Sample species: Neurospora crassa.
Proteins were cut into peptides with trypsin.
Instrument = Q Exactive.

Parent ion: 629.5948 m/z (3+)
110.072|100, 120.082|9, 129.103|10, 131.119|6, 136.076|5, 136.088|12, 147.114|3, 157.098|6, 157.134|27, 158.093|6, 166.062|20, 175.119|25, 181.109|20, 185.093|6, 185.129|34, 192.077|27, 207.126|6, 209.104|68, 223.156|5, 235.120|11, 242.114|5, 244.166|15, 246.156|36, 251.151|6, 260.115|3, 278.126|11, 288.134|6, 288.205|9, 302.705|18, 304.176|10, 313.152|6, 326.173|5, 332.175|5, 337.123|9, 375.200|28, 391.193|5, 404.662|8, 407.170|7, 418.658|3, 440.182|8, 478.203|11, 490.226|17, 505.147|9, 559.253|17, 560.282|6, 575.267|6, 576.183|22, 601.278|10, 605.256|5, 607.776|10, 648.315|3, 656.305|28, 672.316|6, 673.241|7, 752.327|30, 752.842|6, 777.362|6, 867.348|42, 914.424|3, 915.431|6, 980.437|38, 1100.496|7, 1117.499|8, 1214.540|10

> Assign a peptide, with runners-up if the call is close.
AHS[+79.9663]EAPPHIDFDDEAR (confident, 99%)

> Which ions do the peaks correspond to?
110.07,immonium H
120.08,immonium F
158.09,y1-NH3
175.12,y1
181.11,a2
207.13,PH-CO internal
209.10,b2
223.16,HI-CO internal
235.12,PH internal
246.16,y2
251.15,HI internal
278.13,b3-H3PO4
288.13,b6-H3PO4^2
332.18,PPH internal
337.12,b6^2
375.20,y3
407.17,b4-H3PO4
478.20,b5-H3PO4
490.23,y4
505.15,b4
559.25,y9^2
560.28,PPHID internal
575.27,b6-H3PO4
576.18,b5
605.26,y5
607.78,y10^2
656.31,y11^2
672.32,b7-H3PO4
673.24,b6
752.33,y6
867.35,y7
980.44,y8
1117.50,y9
1214.54,y10

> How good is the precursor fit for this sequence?
The calculated m/z equals 629.5950; accordingly, the error equals -0.3 ppm.

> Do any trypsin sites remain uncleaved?
No, none.

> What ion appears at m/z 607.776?
It is y10^2 at m/z 607.776: the last 10 residues (PHIDFDDEAR), charge 2+.

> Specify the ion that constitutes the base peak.
m/z 110.072 is immonium H: the immonium ion of histidine.